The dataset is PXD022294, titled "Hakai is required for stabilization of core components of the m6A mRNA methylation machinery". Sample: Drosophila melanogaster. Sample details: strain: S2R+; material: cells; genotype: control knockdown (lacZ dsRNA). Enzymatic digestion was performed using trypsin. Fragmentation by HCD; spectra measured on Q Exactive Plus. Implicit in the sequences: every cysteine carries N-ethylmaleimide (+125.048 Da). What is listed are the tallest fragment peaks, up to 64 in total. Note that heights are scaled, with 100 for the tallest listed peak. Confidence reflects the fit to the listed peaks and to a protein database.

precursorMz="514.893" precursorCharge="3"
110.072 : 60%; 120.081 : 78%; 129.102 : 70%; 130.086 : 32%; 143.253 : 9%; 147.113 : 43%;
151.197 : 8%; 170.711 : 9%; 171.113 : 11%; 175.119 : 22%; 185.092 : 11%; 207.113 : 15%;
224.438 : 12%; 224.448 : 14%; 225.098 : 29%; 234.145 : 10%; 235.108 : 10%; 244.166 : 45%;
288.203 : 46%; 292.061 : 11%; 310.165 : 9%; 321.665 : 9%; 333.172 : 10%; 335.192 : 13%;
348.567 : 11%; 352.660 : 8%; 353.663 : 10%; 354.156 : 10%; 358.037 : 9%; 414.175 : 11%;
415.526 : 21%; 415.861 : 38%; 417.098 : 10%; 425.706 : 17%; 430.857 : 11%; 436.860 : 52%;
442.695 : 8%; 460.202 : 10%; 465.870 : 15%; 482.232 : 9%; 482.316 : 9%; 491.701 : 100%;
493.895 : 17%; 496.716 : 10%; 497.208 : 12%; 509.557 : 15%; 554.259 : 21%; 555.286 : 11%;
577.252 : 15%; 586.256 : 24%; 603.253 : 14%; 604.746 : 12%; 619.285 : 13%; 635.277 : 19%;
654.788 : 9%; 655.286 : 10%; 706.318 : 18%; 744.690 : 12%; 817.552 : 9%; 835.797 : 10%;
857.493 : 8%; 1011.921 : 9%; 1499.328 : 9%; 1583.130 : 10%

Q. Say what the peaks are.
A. y1 = 147.11; y2 = 234.15; y3 = 335.19; y4 = 482.23; y5 = 619.29; y6 = 706.32; y6++ = 353.66; y11++ = 586.26; y12++ = 654.79; y12+++ = 436.86; y13+++ = 465.87; b2 = 235.11; b6 = 603.25; b11++ = 604.75; y1-H2O = 129.10; y1-NH3 = 130.09; y5-CH4SO = 555.29; y6-CH4SO++ = 321.67; y11-CH4SO++ = 554.26; y11-H2O++ = 577.25; b3-H2O = 354.16; a2 = 207.11; imm. H = 110.07; imm. F = 120.08; y12++ iso1 = 655.29

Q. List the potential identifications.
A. FSHSGSFSSHM(+15.99)TSK
Confidence: secure